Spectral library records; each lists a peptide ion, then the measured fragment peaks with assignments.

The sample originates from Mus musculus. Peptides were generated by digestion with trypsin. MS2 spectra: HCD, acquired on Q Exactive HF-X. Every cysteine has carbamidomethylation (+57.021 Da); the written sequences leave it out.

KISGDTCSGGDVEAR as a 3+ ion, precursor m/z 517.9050
101.071 <25%>
102.055 <24%> immonium E
110.071 <45%>
112.051 <52%>
116.017 <15%>
129.103 <100%>
130.086 <21%>
133.043 <40%> immonium C(cam)
136.076 <29%>
147.113 <18%>
152.057 <88%>
159.076 <13%>
175.119 <61%> y1
216.471 <37%>
216.497 <78%>
232.139 <21%>
235.817 <13%>
246.156 <26%> y2
248.069 <20%>
248.160 <30%>
274.188 <26%>
303.928 <74%>
306.049 <18%>
327.166 <16%>
330.119 <15%>
375.199 <42%> y3
406.530 <12%>
413.545 <16%>
437.204 <15%>
444.188 <14%>
472.756 <15%>
474.267 <49%> y4
475.881 <13%>
481.891 <14%>
501.274 <17%>
589.294 <26%> y5
598.636 <21%>
600.542 <34%>
600.787 <26%>
602.307 <23%>
607.249 <50%>
619.333 <24%>
631.299 <18%>
646.315 <37%> y6
652.305 <20%>
652.797 <20%>
703.336 <67%> y7
762.347 <16%> b7
790.370 <57%> y8
833.344 <19%>
1442.663 <15%>
ID confidence: 90%